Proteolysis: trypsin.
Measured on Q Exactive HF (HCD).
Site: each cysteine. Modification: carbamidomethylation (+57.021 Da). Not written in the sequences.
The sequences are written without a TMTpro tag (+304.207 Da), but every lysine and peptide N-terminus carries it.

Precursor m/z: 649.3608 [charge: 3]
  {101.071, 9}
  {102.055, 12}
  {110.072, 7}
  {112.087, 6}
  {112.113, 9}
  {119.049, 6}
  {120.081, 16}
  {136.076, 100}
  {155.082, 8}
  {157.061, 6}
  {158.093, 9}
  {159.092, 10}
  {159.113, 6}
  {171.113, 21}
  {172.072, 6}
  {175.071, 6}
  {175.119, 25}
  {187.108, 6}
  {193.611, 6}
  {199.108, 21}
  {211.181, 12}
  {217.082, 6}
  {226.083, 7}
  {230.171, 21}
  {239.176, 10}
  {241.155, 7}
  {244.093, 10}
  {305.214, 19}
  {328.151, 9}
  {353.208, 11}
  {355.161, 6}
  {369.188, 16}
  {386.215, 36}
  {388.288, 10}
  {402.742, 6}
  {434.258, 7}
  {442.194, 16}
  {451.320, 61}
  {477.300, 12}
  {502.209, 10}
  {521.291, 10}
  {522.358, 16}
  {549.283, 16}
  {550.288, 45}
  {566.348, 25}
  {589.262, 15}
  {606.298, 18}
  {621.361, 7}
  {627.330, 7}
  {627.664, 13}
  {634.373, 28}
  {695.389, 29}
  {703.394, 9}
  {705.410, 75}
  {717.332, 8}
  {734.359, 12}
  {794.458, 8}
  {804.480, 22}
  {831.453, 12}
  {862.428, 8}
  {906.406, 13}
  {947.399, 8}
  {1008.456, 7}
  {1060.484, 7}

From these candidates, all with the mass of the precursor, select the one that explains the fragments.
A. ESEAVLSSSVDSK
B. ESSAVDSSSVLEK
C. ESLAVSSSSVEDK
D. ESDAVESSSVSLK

Answer: C
The number of matched b and y ions is 3 for A, 3 for B, 9 for C and 3 for D.

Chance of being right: 99%
Fragment assignments:
451.32	y1
566.35	y2
695.39	y3
794.46	y4
434.26	b1
521.29	b2
634.37	b3
705.41	b4
804.48	b5
102.06	imm(E)
305.21	intact tag